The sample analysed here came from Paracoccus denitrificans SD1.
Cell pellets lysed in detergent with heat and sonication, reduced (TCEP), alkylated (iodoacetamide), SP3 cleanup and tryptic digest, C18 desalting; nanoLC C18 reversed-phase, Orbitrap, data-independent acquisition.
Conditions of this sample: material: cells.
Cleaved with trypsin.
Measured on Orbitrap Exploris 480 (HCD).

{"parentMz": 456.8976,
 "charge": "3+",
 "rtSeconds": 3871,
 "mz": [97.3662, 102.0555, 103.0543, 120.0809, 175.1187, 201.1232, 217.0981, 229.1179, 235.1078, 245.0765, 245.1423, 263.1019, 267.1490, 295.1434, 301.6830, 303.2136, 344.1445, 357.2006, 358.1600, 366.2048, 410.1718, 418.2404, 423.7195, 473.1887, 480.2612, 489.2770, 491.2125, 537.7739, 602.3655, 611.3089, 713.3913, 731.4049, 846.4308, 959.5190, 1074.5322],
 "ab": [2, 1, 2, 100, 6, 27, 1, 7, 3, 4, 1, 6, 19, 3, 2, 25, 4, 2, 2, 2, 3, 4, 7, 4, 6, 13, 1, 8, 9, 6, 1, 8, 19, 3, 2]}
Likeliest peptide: FFDIDEIADKR [confident]
Modified residues: none
Molecular formula: C62H93N15O20
Monoisotopic mass: 1367.6721 Da
Precursor error: -0.8 ppm
Share of listed intensity explained: 98%
Cleavages seen: 10 of 10
Identified fragments:
m/z 175.1187: y1
m/z 303.2136: y2
m/z 418.2404: y3
m/z 489.2770: y4
m/z 245.1423: y4++
m/z 602.3655: y5
m/z 301.6830: y5++
m/z 731.4049: y6
m/z 366.2048: y6++
m/z 846.4308: y7
m/z 423.7195: y7++
m/z 959.5190: y8
m/z 480.2612: y8++
m/z 1074.5322: y9
m/z 537.7739: y9++
m/z 611.3089: y10++
m/z 295.1434: b2
m/z 410.1718: b3
m/z 713.3913: y6-H2O
m/z 357.2006: y6-H2O++
m/z 267.1490: a2
m/z 201.1232: internal-DI-CO
m/z 229.1179: internal-DI
m/z 235.1078: internal-FD-CO
m/z 245.0765: internal-DE
m/z 263.1019: internal-FD
m/z 344.1445: internal-DID
m/z 358.1600: internal-IDE
m/z 473.1887: internal-DIDE
m/z 491.2125: internal-FDID
m/z 102.0555: E immonium
m/z 120.0809: F immonium